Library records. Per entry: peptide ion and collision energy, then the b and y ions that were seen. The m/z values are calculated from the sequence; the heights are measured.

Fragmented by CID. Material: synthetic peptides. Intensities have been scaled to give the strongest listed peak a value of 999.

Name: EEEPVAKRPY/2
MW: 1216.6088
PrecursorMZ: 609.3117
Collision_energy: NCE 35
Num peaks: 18
259.092 50 b2
279.134 160 y2
367.221 30 y6^2
388.135 50 b3
415.748 999 y7^2
435.235 280 y3
470.248 20 b8^2
480.269 340 y8^2
518.775 90 b9^2
544.790 120 y9^2
563.330 280 y4
584.256 30 b5
634.367 599 y5
655.293 50 b6
733.436 110 y6
830.488 779 y7
939.489 100 b8
959.531 70 y8

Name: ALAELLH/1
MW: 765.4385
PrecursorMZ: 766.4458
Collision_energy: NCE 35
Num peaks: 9
256.166 30 b3
269.161 220 y2
382.245 220 y3
385.208 180 b4
498.292 939 b5
511.287 80 y4
582.325 140 y5
611.376 999 b6
695.409 50 y6

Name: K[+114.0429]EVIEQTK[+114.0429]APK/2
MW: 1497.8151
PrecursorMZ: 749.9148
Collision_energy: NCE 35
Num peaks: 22
244.166 250 y2
315.203 320 y3
357.195 30 b5^2
372.188 280 b2
471.256 579 b3
471.748 100 b7^2
557.341 160 y4
584.340 559 b4
592.817 20 b8^2
628.336 80 b9^2
658.388 370 y5
676.862 30 b10^2
713.383 280 b5
786.447 450 y6
841.441 170 b6
915.489 999 y7
942.489 90 b7
1028.573 959 y8
1127.642 919 y9
1184.627 270 b8
1255.664 649 b9
1256.684 290 y10

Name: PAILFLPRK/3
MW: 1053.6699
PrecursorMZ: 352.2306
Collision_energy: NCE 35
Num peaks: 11
169.097 71 b2
200.637 214 y3^2
282.181 71 b3
387.255 107 y6^2
395.265 107 b4
400.267 999 y3
443.797 250 y7^2
454.789 36 b8^2
479.316 214 y8^2
513.351 71 y4
542.334 535 b5

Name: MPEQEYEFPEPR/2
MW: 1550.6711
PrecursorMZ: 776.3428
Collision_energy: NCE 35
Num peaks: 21
272.172 410 y2
358.143 120 b3
401.214 30 y3
469.224 20 y7^2
486.202 90 b4
498.267 759 y4
533.746 20 y8^2
597.775 40 y9^2
615.244 200 b5
645.336 999 y5
662.296 30 y10^2
710.823 879 y11^2
907.350 350 b7
937.441 599 y7
1054.419 310 b8
1066.484 360 y8
1151.471 30 b9
1194.543 270 y9
1280.514 320 b10
1323.585 180 y10
1420.638 80 y11

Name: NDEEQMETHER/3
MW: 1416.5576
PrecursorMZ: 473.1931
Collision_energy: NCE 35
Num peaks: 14
230.077 140 b2
271.638 20 y4^2
336.159 50 y5^2
359.120 50 b3
401.679 170 y6^2
441.220 20 y3
465.709 140 y7^2
488.162 10 b4
530.230 340 y8^2
542.268 20 y4
594.751 999 y9^2
616.221 20 b5
652.265 330 y10^2
671.311 20 y5

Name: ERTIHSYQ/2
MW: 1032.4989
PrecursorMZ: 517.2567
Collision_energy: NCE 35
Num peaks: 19
147.076 70 y1
250.645 30 b4^2
286.151 30 b2
310.140 340 y2
319.174 250 b5^2
362.690 250 b6^2
374.685 20 y6^2
387.199 40 b3
397.172 220 y3
444.222 709 b7^2
452.735 619 y7^2
500.283 450 b4
534.231 230 y4
637.342 999 b5
647.315 20 y5
724.374 480 b6
748.362 90 y6
887.437 609 b7
904.464 10 y7

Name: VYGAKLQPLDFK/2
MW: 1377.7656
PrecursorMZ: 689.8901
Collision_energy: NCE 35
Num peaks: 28
263.139 70 b2
294.181 709 y2
320.160 190 b3
391.198 120 b4
409.208 140 y3
430.747 20 y7^2
485.790 20 b9^2
494.795 60 y8^2
519.293 90 b5
522.292 40 y4
530.313 40 y9^2
543.303 30 b10^2
558.824 509 y10^2
616.837 20 b11^2
619.345 909 y5
632.377 300 b6
640.356 360 y11^2
747.404 160 y6
760.435 549 b7
857.488 20 b8
860.488 579 y7
970.572 180 b9
988.583 260 y8
1059.620 30 y9
1085.599 999 b10
1116.641 340 y10
1232.667 120 b11
1279.704 10 y11